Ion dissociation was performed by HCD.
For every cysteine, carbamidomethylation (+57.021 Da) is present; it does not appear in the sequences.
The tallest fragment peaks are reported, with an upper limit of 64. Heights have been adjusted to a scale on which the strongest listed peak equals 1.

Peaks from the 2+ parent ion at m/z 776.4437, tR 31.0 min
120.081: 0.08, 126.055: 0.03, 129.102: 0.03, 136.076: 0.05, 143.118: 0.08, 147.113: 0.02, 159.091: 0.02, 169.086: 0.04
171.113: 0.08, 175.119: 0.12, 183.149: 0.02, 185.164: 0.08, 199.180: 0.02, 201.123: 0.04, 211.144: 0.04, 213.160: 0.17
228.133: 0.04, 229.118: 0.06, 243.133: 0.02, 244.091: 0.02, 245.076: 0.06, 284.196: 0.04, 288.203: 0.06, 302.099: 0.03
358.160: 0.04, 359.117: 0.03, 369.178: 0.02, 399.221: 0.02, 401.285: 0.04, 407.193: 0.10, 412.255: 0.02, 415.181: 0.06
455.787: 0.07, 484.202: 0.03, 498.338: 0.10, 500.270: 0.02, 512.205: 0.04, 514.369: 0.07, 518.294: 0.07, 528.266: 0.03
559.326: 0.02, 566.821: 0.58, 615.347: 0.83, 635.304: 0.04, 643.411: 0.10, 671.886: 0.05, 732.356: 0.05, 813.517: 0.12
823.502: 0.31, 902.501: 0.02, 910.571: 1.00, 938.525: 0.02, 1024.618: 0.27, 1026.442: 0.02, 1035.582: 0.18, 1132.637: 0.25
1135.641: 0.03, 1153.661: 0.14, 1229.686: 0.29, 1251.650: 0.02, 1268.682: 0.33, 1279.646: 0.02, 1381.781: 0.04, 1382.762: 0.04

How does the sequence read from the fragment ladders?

At charge 2+, a precursor m/z of 776.4437 gives a neutral mass of 1550.873 Da.

We read the y series from the C-terminus, starting from water plus a proton (19.018):
y1 175.119: +156.101 = R
y2 288.203: +113.084 = L/I
y3 401.285: +113.082 = L/I
y4 514.369: +113.084 = L/I
y5 643.411: +129.042 = maybe E
y7 813.517: +170.106 = perhaps A + V, or G + L/I (order unknown)
y8 910.571: +97.054 = P
y9 1024.618: +114.047 = N
y10 1153.661: +129.043 = E
y11 1268.682: +115.021 = D
y12 1381.781: +113.099 = L/I
MH+ exceeds the last y ion by 170.10, corresponding to perhaps A + V, or G + L/I (order unknown)

b series, reading in from the N-terminus, initial value a proton (1.007):
b2 171.113: +170.106 = perhaps A + V, or G + L/I (order unknown)
b3 284.196: +113.083 = L/I
b4 399.221: +115.025 = D
b5 528.266: +129.045 = E

Result: [gap 170.106]LDENP[gap 170.106][gap 129.042]LLLR, incomplete where a mass is shown. I and L are not distinguished.

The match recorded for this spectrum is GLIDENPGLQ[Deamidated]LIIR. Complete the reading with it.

170.106 = GL (calculated 170.106)
170.106 = GL (calculated 170.106)
129.042 = Q[Deamidated] (calculated 129.043)
The peptide's calculated mass is 1550.867 Da.

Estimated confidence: 0.99
Peaks accounted for:
- 143.118: a2
- 171.113: b2
- 175.119: y1
- 284.196: b3
- 288.203: y2
- 358.160: internal-IDE
- 359.117: internal-DEN
- 399.221: b4
- 401.285: y3
- 455.787: y8(2+)
- 500.270: a5
- 514.369: y4
- 528.266: b5
- 643.411: y5
- 813.517: y7
- 910.571: y8
- 1024.618: y9
- 1135.641: y10-H2O
- 1153.661: y10
- 1251.650: y11-NH3
- 1268.682: y11
- 1381.781: y12